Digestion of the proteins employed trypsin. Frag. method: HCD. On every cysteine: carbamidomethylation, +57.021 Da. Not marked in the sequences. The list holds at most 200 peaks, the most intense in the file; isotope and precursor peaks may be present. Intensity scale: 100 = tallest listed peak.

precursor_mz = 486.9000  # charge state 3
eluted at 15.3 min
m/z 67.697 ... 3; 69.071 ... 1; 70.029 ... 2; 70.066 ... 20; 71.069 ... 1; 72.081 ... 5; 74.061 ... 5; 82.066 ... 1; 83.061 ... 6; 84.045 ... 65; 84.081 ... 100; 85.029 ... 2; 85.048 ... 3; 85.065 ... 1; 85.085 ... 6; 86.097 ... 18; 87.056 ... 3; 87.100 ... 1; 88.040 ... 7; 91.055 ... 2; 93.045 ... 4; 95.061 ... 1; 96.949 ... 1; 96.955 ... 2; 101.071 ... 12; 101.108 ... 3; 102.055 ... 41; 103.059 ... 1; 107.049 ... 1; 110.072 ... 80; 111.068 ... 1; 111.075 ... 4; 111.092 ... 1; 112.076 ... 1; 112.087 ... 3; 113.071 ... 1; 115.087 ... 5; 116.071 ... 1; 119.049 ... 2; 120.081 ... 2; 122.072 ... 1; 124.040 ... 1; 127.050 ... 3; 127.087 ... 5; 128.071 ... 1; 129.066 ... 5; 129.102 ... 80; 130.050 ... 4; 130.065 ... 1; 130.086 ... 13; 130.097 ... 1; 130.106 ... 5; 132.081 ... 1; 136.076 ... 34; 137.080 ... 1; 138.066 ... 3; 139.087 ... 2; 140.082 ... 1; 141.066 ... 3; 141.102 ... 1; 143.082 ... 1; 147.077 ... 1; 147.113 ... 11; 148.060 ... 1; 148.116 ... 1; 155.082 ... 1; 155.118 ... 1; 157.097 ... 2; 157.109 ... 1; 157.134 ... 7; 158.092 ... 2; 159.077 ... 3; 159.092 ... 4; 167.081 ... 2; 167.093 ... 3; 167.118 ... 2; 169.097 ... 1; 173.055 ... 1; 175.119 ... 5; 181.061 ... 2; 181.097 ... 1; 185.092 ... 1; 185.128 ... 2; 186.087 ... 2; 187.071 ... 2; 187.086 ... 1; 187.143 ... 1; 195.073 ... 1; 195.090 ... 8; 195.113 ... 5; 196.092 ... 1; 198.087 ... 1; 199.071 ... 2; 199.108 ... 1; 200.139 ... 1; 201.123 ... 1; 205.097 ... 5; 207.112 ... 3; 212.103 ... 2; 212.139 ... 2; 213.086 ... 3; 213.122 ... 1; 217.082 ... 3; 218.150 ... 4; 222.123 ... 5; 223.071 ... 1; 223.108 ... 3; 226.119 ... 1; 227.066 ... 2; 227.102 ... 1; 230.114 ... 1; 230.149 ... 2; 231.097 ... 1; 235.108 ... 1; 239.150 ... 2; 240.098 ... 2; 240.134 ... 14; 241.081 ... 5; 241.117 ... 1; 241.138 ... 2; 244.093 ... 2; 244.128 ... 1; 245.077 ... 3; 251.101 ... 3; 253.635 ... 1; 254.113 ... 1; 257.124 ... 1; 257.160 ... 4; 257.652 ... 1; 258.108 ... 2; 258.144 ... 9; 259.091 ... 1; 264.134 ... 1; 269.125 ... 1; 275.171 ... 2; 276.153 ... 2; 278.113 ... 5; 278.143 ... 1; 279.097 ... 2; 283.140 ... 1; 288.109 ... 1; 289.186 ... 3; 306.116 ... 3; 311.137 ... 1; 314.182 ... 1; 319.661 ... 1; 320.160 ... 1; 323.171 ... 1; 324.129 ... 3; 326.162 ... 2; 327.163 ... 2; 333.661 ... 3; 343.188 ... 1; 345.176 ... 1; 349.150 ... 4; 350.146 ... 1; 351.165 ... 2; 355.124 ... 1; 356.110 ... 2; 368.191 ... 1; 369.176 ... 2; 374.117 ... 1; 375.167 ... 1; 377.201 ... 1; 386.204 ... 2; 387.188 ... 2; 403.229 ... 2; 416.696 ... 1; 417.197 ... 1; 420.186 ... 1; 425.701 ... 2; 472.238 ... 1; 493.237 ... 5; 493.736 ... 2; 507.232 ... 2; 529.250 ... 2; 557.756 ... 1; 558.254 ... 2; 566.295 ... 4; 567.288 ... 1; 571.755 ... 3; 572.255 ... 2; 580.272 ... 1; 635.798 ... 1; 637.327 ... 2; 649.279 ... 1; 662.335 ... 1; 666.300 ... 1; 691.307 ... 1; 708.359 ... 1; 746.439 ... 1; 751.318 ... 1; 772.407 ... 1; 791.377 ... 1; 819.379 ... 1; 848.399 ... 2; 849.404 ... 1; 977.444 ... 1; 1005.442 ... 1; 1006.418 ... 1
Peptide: TKDYAGDAAYNAAK
Conf.: 0.90
Runners-up: none
Monoisotopic mass: 1457.6787 Da
Error: -0.3 ppm
Matched intensity: 33%
Bond coverage: 9 of 13
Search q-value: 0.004
Order taken from the database: T1-K2, Y4-D7
Fragment ions:
m/z 147.113: y1
m/z 74.061: y1^2+
m/z 218.150: y2
m/z 289.186: y3
m/z 403.229: y4
m/z 566.295: y5
m/z 637.327: y6
m/z 708.359: y7
m/z 557.756: y11^2+
m/z 230.149: b2
m/z 345.176: b3
m/z 751.318: b7
m/z 129.102: y1-H2O
m/z 130.086: y1-NH3
m/z 200.139: y2-H2O
m/z 201.123: y2-NH3
m/z 386.204: y4-NH3
m/z 212.139: b2-H2O
m/z 213.122: b2-NH3
m/z 327.163: b3-H2O
m/z 84.081: Imm-K-NH3
m/z 87.056: Imm-N
m/z 88.040: Imm-D
m/z 101.108: Imm-K
m/z 136.076: Imm-Y
m/z 137.080: Imm-Y 13C
m/z 148.116: y1 13C
m/z 558.254: y11^2+ 13C